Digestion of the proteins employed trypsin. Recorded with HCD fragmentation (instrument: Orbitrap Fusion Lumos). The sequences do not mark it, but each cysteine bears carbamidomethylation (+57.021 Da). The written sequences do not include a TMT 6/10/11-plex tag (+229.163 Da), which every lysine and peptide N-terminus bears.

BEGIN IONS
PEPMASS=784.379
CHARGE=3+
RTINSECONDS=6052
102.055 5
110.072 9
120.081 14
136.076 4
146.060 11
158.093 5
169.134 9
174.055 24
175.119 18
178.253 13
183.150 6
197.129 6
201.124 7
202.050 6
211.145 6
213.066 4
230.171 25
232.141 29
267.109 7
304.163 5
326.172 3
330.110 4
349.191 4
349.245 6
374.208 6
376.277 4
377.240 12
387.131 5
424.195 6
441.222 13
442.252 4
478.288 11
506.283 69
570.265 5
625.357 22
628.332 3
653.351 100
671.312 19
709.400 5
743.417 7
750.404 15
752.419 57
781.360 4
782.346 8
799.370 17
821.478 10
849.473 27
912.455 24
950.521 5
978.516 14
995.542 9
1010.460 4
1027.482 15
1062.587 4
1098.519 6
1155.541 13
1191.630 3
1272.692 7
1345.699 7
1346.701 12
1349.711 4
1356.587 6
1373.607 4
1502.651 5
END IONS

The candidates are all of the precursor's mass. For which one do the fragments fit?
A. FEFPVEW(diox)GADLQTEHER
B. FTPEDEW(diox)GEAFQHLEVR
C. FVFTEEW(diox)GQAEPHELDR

A, namely FEFPVEW(diox)GADLQTEHER. Matched b and y ions stand at 18 for A, 3 for B and 2 for C.

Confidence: 90%
Ions assigned: y1 175.119 | y2 304.163 | y3 441.222 | y4 570.265 | y5 671.312 | y6 799.370 | y7 912.455 | y8 1027.482 | y9 1098.519 | y10 1155.541 | y11 1373.607 | y12 1502.651 | b1 377.240 | b2 506.283 | b3 653.351 | b4 750.404 | b5 849.473 | b6 978.516 | y1-NH3 158.093 | y3-NH3 424.195 | y6-H2O 781.360 | y6-NH3 782.346 | y8-NH3 1010.460 | y11-NH3 1356.587 | a1 349.245 | a2 478.288 | a3 625.357 | a5 821.478 | a6 950.521 | internal PV-CO 169.134 | internal PV 197.129 | internal EH 267.109 | internal PVE 326.172 | imm(E) 102.055 | imm(H) 110.072 | imm(F) 120.081 | intact tag 230.171